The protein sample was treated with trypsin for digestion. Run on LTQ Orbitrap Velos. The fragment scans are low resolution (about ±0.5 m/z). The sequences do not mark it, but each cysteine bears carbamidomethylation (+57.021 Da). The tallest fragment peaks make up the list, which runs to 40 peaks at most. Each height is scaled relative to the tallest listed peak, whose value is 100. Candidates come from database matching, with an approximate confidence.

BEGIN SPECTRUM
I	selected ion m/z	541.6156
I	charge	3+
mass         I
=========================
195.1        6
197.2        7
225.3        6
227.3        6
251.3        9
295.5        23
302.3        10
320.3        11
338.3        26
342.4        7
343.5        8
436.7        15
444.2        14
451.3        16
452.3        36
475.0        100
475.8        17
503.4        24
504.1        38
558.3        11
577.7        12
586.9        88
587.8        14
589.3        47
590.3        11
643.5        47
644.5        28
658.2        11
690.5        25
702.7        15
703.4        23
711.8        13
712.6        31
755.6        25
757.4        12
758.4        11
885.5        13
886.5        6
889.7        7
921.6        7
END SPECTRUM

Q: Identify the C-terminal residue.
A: Lysine (K).

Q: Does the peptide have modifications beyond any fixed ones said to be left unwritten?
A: No, nothing to report.

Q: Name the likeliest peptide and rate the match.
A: ISHLGYSYIHGTFK
P(correct): 99%

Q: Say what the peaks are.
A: [(475.0, "y12+++"), (589.3, "y5"), (643.5, "y11++"), (504.1, "y13+++"), (452.3, "y4"), (338.3, "b3"), (755.6, "y13++"), (295.5, "y5++"), (451.3, "b4"), (444.2, "b12+++"), (711.8, "y12++"), (558.3, "y9++"), (320.3, "b3-H2O"), (590.3, "y5 isotope"), (921.6, "b8")]

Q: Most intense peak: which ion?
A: m/z 475.0: y12+++, the last 12 residues (HLGYSYIHGTFK), charge 3+.

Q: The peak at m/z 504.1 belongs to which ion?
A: m/z 504.1 = y13+++; the last 13 residues (SHLGYSYIHGTFK), charge 3+.

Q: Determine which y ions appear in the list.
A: y4, y5, y9, y11, y12 and y13.

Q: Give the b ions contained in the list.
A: b3, b4, b8 and b12.